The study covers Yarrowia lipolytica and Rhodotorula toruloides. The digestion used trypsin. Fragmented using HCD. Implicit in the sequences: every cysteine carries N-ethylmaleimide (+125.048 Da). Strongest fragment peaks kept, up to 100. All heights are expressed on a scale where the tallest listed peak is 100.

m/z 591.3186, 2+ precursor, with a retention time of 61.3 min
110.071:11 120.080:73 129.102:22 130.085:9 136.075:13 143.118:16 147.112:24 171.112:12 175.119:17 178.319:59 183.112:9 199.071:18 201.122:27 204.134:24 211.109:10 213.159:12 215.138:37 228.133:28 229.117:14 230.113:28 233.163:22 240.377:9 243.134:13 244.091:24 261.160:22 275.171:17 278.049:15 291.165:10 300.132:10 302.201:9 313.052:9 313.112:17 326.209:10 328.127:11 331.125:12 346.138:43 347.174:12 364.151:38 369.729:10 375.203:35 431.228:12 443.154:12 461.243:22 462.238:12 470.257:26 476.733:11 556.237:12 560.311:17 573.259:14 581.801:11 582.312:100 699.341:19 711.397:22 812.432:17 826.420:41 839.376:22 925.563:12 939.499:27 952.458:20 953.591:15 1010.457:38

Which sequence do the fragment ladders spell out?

The precursor m/z of 591.3186 at charge 2+ translates to a neutral mass of 1180.623 Da.

We read the y series from the C-terminus, starting from water plus a proton (19.018):
y1 147.112: +128.094 = K
y2 204.134: +57.022 = G
y3 275.171: +71.037 = A
y4 461.243: +186.072 = W
y6 711.397: +250.154 = a gap consistent with H + L/I
y7 826.420: +115.023 = D
y8 939.499: +113.079 = L/I
The gap from the last y ion to the whole peptide (MH+) is 242.13, which corresponds to a gap consistent with E + L/I, or K + N

Sequence with mass gaps: <gap 242.13>LD<gap 250.154>WAGK. Mass does not tell L from I, so L stands for either.

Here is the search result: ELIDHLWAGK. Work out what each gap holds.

242.13 Da is EL, whose residues add up to 242.127.
250.154 Da is HL, whose residues add up to 250.143.
The peptide's calculated mass is 1180.624 Da.

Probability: 99%
Fragment annotation: imm(H) = 110.071 | y1-H2O+ = 129.102 | y1-NH3+ = 130.085 | y1+ = 147.112 | y2+ = 204.134 | a2+ = 215.138 | b2+ = 243.134 | y3+ = 275.171 | y4+ = 461.243 | y8++ = 470.257 | prec-H2O++ = 582.312 | y6+ = 711.397 | y7+ = 826.420 | y8+ = 939.499